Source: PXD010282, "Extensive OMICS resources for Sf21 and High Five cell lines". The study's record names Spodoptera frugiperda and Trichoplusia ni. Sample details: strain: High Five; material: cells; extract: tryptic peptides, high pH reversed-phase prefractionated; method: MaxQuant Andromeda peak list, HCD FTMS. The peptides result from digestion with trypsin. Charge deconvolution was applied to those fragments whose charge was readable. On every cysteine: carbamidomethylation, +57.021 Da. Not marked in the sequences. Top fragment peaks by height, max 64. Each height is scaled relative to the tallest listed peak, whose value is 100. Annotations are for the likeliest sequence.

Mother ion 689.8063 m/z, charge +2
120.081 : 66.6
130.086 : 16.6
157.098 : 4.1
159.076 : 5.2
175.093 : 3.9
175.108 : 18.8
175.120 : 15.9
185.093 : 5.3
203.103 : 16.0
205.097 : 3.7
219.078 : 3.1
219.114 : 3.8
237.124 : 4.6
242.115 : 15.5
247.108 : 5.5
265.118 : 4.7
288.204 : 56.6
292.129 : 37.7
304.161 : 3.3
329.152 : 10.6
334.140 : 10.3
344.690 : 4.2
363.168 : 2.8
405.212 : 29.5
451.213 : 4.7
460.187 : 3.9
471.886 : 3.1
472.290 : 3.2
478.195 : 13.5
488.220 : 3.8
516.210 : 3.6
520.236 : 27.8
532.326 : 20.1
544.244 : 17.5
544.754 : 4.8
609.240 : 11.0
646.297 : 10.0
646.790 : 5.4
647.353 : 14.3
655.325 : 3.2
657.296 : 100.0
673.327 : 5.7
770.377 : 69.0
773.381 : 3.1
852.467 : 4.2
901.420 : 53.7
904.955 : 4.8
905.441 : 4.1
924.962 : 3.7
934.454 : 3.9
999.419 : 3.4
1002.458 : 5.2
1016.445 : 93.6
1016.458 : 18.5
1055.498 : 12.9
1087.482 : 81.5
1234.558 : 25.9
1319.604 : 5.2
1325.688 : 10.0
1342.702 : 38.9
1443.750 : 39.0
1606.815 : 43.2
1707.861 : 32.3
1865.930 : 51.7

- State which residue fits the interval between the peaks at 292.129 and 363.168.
  Measured gap 71.039 versus residue mass 71.037: a match to alanine (A).

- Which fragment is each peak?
  120.08 (Imm-F), 175.12 (y1), 205.10 (int. GF), 219.11 (int. FA), 292.13 (b3), 304.16 (y2), 334.14 (int. FAD), 363.17 (b4), 405.21 (y3), 451.21 (y7++), 460.19 (b5-H2O), 478.20 (b5), 520.24 (y4), 544.24 (y9++), 609.24 (b6), 646.30 (y11++), 657.30 (y5), 770.38 (y6), 901.42 (y7), 999.42 (y8-NH3), 1016.45 (y8), 1087.48 (y9), 1234.56 (y10)

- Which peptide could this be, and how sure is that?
  SGFADMLHDTER [near certain]

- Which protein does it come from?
  Protein arginine N-methyltransferase (LOC113498157, A0A7E5VZY1, Trichoplusia ni), residues 57 to 68.